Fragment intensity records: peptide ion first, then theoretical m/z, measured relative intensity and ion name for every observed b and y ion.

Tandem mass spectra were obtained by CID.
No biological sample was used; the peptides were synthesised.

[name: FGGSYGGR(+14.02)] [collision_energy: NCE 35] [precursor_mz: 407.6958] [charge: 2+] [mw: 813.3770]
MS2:
	m/z 189.135 intensiteit 20 y(1)+
	m/z 205.097 intensiteit 509 b(2)+
	m/z 233.624 intensiteit 20 y(4)++
	m/z 246.156 intensiteit 50 y(2)+
	m/z 262.119 intensiteit 150 b(3)+
	m/z 303.178 intensiteit 549 y(3)+
	m/z 305.651 intensiteit 30 y(6)++
	m/z 349.151 intensiteit 240 b(4)+
	m/z 466.241 intensiteit 669 y(4)+
	m/z 512.214 intensiteit 160 b(5)+
	m/z 553.273 intensiteit 230 y(5)+
	m/z 569.235 intensiteit 10 b(6)+
	m/z 610.294 intensiteit 999 y(6)+
	m/z 626.257 intensiteit 10 b(7)+
	m/z 667.316 intensiteit 490 y(7)+
//

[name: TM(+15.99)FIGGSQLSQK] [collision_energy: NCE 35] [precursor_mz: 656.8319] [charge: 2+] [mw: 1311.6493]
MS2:
	m/z 249.090 intensiteit 180 b(2)+
	m/z 275.171 intensiteit 20 y(2)+
	m/z 362.203 intensiteit 160 y(3)+
	m/z 396.159 intensiteit 330 b(3)+
	m/z 475.287 intensiteit 70 y(4)+
	m/z 509.243 intensiteit 290 b(4)+
	m/z 532.790 intensiteit 30 y(10)++
	m/z 566.264 intensiteit 60 b(5)+
	m/z 603.346 intensiteit 50 y(5)+
	m/z 606.308 intensiteit 30 y(11)++
	m/z 623.286 intensiteit 20 b(6)+
	m/z 690.378 intensiteit 60 y(6)+
	m/z 710.318 intensiteit 20 b(7)+
	m/z 747.400 intensiteit 170 y(7)+
	m/z 804.421 intensiteit 999 y(8)+
	m/z 838.376 intensiteit 30 b(8)+
	m/z 917.505 intensiteit 310 y(9)+
	m/z 951.460 intensiteit 100 b(9)+
	m/z 1038.492 intensiteit 30 b(10)+
	m/z 1064.573 intensiteit 599 y(10)+
	m/z 1166.551 intensiteit 40 b(11)+
//

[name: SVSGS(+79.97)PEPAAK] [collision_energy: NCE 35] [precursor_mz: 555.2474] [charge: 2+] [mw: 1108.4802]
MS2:
	m/z 187.108 intensiteit 140 b(2)+
	m/z 218.150 intensiteit 20 y(2)+
	m/z 258.145 intensiteit 10 y(5)++
	m/z 274.140 intensiteit 40 b(3)+
	m/z 306.671 intensiteit 20 y(6)++
	m/z 331.161 intensiteit 10 b(4)+
	m/z 386.240 intensiteit 270 y(4)+
	m/z 390.170 intensiteit 10 y(7)++
	m/z 418.681 intensiteit 30 y(8)++
	m/z 462.197 intensiteit 999 y(9)++
	m/z 498.160 intensiteit 160 b(5)+
	m/z 511.731 intensiteit 130 y(10)++
	m/z 515.282 intensiteit 160 y(5)+
	m/z 595.212 intensiteit 30 b(6)+
	m/z 612.335 intensiteit 320 y(6)+
	m/z 724.255 intensiteit 140 b(7)+
	m/z 779.333 intensiteit 80 y(7)+
	m/z 821.308 intensiteit 30 b(8)+
	m/z 836.355 intensiteit 110 y(8)+
	m/z 892.345 intensiteit 40 b(9)+
	m/z 923.387 intensiteit 769 y(9)+
	m/z 963.382 intensiteit 100 b(10)+
//

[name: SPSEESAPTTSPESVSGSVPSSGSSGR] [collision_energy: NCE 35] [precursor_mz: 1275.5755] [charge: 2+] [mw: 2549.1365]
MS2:
	m/z 463.226 intensiteit 30 y(5)+
	m/z 530.209 intensiteit 20 b(5)+
	m/z 550.258 intensiteit 20 y(6)+
	m/z 617.241 intensiteit 20 b(6)+
	m/z 625.802 intensiteit 10 y(14)++
	m/z 637.290 intensiteit 20 y(7)+
	m/z 688.278 intensiteit 90 b(7)+
	m/z 734.343 intensiteit 999 y(8)+
	m/z 785.331 intensiteit 10 b(8)+
	m/z 833.411 intensiteit 110 y(9)+
	m/z 886.379 intensiteit 20 b(9)+
	m/z 920.443 intensiteit 50 y(10)+
	m/z 931.940 intensiteit 30 y(20)++
	m/z 967.458 intensiteit 20 y(21)++
	m/z 977.465 intensiteit 180 y(11)+
	m/z 987.427 intensiteit 30 b(10)+
	m/z 1010.975 intensiteit 20 y(22)++
	m/z 1064.497 intensiteit 380 y(12)+
	m/z 1074.459 intensiteit 110 b(11)+
	m/z 1075.496 intensiteit 20 y(23)++
	m/z 1140.017 intensiteit 20 y(24)++
	m/z 1163.565 intensiteit 70 y(13)+
	m/z 1183.533 intensiteit 60 y(25)++
	m/z 1250.597 intensiteit 130 y(14)+
	m/z 1300.554 intensiteit 40 b(13)+
	m/z 1379.640 intensiteit 10 y(15)+
	m/z 1387.586 intensiteit 10 b(14)+
	m/z 1476.693 intensiteit 450 y(16)+
	m/z 1486.654 intensiteit 80 b(15)+
	m/z 1563.724 intensiteit 250 y(17)+
	m/z 1573.686 intensiteit 50 b(16)+
	m/z 1630.708 intensiteit 10 b(17)+
	m/z 1664.772 intensiteit 60 y(18)+
	m/z 1717.740 intensiteit 40 b(18)+
	m/z 1765.820 intensiteit 10 y(19)+
	m/z 1816.808 intensiteit 320 b(19)+
	m/z 1862.873 intensiteit 619 y(20)+
	m/z 1913.861 intensiteit 10 b(20)+
	m/z 1933.910 intensiteit 70 y(21)+
//

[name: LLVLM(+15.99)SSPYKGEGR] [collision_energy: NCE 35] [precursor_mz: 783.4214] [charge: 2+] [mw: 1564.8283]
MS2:
	m/z 232.140 intensiteit 100 y(2)+
	m/z 326.244 intensiteit 300 b(3)+
	m/z 418.204 intensiteit 300 y(4)+
	m/z 546.299 intensiteit 200 y(5)+
	m/z 564.261 intensiteit 200 y(10)++
	m/z 620.803 intensiteit 799 y(11)++
	m/z 667.855 intensiteit 100 b(12)++
	m/z 670.337 intensiteit 899 y(12)++
	m/z 696.366 intensiteit 200 b(13)++
	m/z 709.363 intensiteit 200 y(6)+
	m/z 726.879 intensiteit 400 y(13)++
	m/z 760.427 intensiteit 200 b(7)+
	m/z 806.416 intensiteit 999 y(7)+
	m/z 893.448 intensiteit 500 y(8)+
	m/z 980.480 intensiteit 899 y(9)+
	m/z 1127.515 intensiteit 500 y(10)+
	m/z 1240.599 intensiteit 200 y(11)+
	m/z 1334.702 intensiteit 400 b(12)+
	m/z 1391.724 intensiteit 200 b(13)+
//

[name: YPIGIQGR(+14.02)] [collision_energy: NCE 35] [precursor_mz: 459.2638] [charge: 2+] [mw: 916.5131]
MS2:
	m/z 244.153 intensiteit 10 y(4)++
	m/z 246.156 intensiteit 50 y(2)+
	m/z 261.123 intensiteit 250 b(2)+
	m/z 329.206 intensiteit 170 y(6)++
	m/z 374.215 intensiteit 360 y(3)+
	m/z 377.732 intensiteit 999 y(7)++
	m/z 431.229 intensiteit 40 b(4)+
	m/z 487.299 intensiteit 100 y(4)+
	m/z 544.320 intensiteit 979 y(5)+
	m/z 657.404 intensiteit 569 y(6)+
	m/z 672.372 intensiteit 20 b(6)+
	m/z 754.457 intensiteit 70 y(7)+
//

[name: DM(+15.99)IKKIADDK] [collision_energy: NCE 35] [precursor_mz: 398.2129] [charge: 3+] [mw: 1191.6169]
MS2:
	m/z 147.113 intensiteit 86 y(1)+
	m/z 262.140 intensiteit 456 y(2)+
	m/z 263.070 intensiteit 160 b(2)+
	m/z 281.148 intensiteit 86 y(5)++
	m/z 316.675 intensiteit 37 b(5)++
	m/z 345.195 intensiteit 62 y(6)++
	m/z 373.217 intensiteit 136 b(6)++
	m/z 376.154 intensiteit 62 b(3)+
	m/z 377.167 intensiteit 900 y(3)+
	m/z 408.736 intensiteit 49 b(7)++
	m/z 409.243 intensiteit 49 y(7)++
	m/z 448.204 intensiteit 456 y(4)+
	m/z 466.250 intensiteit 999 b(8)++
	m/z 504.249 intensiteit 123 b(4)+
	m/z 523.763 intensiteit 197 b(9)++
	m/z 539.302 intensiteit 74 y(9)++
	m/z 561.288 intensiteit 86 y(5)+
	m/z 632.344 intensiteit 74 b(5)+
	m/z 689.383 intensiteit 25 y(6)+
//

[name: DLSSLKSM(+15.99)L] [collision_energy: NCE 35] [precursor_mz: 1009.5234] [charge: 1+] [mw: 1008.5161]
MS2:
	m/z 316.150 intensiteit 20 b(3)+
	m/z 366.169 intensiteit 50 y(3)+
	m/z 403.182 intensiteit 60 b(4)+
	m/z 494.264 intensiteit 460 y(4)+
	m/z 516.266 intensiteit 400 b(5)+
	m/z 607.348 intensiteit 200 y(5)+
	m/z 644.361 intensiteit 190 b(6)+
	m/z 694.380 intensiteit 270 y(6)+
	m/z 731.393 intensiteit 829 b(7)+
	m/z 781.412 intensiteit 390 y(7)+
	m/z 878.429 intensiteit 999 b(8)+
	m/z 894.496 intensiteit 749 y(8)+
//

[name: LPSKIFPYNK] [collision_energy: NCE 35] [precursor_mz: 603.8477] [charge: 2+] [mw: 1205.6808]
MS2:
	m/z 211.144 intensiteit 60 b(2)+
	m/z 261.156 intensiteit 110 y(2)+
	m/z 270.181 intensiteit 40 b(5)++
	m/z 298.176 intensiteit 40 b(3)+
	m/z 334.674 intensiteit 20 y(5)++
	m/z 343.715 intensiteit 40 b(6)++
	m/z 391.216 intensiteit 10 y(6)++
	m/z 392.242 intensiteit 10 b(7)++
	m/z 424.219 intensiteit 40 y(3)+
	m/z 426.271 intensiteit 210 b(4)+
	m/z 455.263 intensiteit 110 y(7)++
	m/z 473.773 intensiteit 40 b(8)++
	m/z 498.779 intensiteit 280 y(8)++
	m/z 521.272 intensiteit 809 y(4)+
	m/z 530.795 intensiteit 120 b(9)++
	m/z 539.355 intensiteit 380 b(5)+
	m/z 547.306 intensiteit 999 y(9)++
	m/z 668.340 intensiteit 559 y(5)+
	m/z 686.424 intensiteit 450 b(6)+
	m/z 781.424 intensiteit 480 y(6)+
	m/z 783.476 intensiteit 30 b(7)+
	m/z 909.519 intensiteit 120 y(7)+
	m/z 946.540 intensiteit 160 b(8)+
	m/z 996.551 intensiteit 290 y(8)+
	m/z 1060.583 intensiteit 180 b(9)+
	m/z 1093.604 intensiteit 50 y(9)+
//